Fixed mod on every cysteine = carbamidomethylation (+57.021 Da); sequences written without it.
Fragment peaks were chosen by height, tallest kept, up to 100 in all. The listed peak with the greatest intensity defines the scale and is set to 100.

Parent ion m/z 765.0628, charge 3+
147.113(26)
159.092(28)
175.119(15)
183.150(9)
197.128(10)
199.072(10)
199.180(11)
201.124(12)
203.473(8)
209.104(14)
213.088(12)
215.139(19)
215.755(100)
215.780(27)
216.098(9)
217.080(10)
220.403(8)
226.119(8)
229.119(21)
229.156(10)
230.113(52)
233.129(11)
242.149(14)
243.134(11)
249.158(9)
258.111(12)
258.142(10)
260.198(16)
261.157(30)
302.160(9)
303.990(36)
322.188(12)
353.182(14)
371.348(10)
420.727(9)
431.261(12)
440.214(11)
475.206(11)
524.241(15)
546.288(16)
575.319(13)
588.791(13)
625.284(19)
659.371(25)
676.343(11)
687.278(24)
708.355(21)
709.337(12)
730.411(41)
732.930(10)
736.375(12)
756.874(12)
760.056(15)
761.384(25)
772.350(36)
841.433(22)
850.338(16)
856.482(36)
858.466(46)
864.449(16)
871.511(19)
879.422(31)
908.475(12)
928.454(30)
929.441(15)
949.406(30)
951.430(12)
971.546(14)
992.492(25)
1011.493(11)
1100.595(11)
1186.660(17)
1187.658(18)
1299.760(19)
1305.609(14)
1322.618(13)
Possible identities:
#1 AHLALEEDLNSEIQALDAVNK (99%)
Modified residues: none; Theoretical neutral mass: 2292.1598 Da; Precursor mass error: +3.0 ppm; Intensity explained: 27%; Cleavages seen: 13 of 20; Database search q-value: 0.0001; Organism: Bos taurus; Observed mass: 2292.167 Da; Stretches of unproven order: A1-H2, A4-D8, N10-S11, A18-V19
Assignments: 147.113 y1, 209.104 b2, 261.157 y2, 322.188 b3, 420.727 y8-H2O++, 431.261 y4, 440.214 b8++, 546.288 y5, 659.371 y6, 730.411 y7, 756.874 y14-NH3++, 841.433 y8-NH3, 858.466 y8, 879.422 b8, 971.546 y9, 992.492 b9, 1100.595 y10, 1305.609 b12-NH3, 1322.618 b12

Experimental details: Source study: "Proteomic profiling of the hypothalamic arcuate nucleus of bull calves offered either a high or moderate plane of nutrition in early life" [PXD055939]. The biological material was derived from Bos taurus. Experimental condition: material: hypothalamic arcuate nucleus. The proteins had been digested by trypsin. Note that the data were acquired on Q Exactive HF with HCD fragmentation.